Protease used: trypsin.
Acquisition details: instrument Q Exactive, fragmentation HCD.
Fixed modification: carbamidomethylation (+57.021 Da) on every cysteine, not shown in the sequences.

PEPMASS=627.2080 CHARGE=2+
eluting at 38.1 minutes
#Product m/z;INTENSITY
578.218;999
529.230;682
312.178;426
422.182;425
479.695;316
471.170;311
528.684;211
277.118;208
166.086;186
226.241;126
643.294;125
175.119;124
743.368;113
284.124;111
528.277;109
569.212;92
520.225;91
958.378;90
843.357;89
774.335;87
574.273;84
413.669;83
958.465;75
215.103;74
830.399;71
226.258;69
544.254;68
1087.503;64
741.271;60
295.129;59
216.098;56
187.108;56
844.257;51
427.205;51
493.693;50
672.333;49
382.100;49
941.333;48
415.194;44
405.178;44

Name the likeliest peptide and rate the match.
VDS[Phospho]MS[Phospho]FDHR, 0.99

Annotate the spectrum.
578.218	precursor-H3PO4++
312.178	y2
471.170	y7-H3PO4++
528.684	y8-H3PO4++
643.294	y5-H3PO4
175.119	y1
284.124	b3-H3PO4
774.335	y6-H3PO4
574.273	y4
215.103	b2
741.271	y5
187.108	a2
844.257	b7-H3PO4
427.205	y3
382.100	b3
941.333	y7-H3PO4
Further peaks fit a co-eluting peptide: NKGDIGSASQEF [z=2] - y1 166.086, y2 295.129, b4 415.194, b5 528.277, b7 672.333, b8 743.368, b9 830.399, b10 958.465, b11 1087.503